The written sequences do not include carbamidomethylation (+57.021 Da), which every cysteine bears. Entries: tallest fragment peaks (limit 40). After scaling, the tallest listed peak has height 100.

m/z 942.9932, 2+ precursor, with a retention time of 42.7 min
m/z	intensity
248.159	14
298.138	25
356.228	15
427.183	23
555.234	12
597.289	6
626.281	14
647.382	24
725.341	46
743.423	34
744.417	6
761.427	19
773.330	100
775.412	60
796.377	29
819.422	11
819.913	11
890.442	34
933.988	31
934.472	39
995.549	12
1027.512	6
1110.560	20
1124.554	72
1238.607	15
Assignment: VKQYKNPHN(+0.98)GEVIETK
Confidence in the match: fairly high, 90%
Also possible: n/a
Chemical formula: C83H133N23O27; Monoisotopic mass: 1883.9741 Da; Bonds covered: 7 of 15; Measured neutral mass: 1883.972 Da
Ion assignments: 248.159 y2 | 356.228 b3 | 647.382 b5 | 743.423 b6-H2O | 744.417 b6-NH3 | 761.427 b6 | 775.412 y7 | 819.422 b14 2+ | 890.442 y8 | 933.988 p-H2O 2+ | 934.472 p-NH3 2+ | 995.549 b8 | 1027.512 y9 | 1110.560 b9 | 1124.554 y10 | 1238.607 y11

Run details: Sample: Pseudomonas putida KT2440. Sample details: strain: PaW85 (KT2440 isogenic); material: whole cells; genotype: rluA deletion; medium: M9 glucose + casamino acids; time: mid-log phase. Protease for the digest: trypsin. The measurements were made on LTQ Orbitrap XL.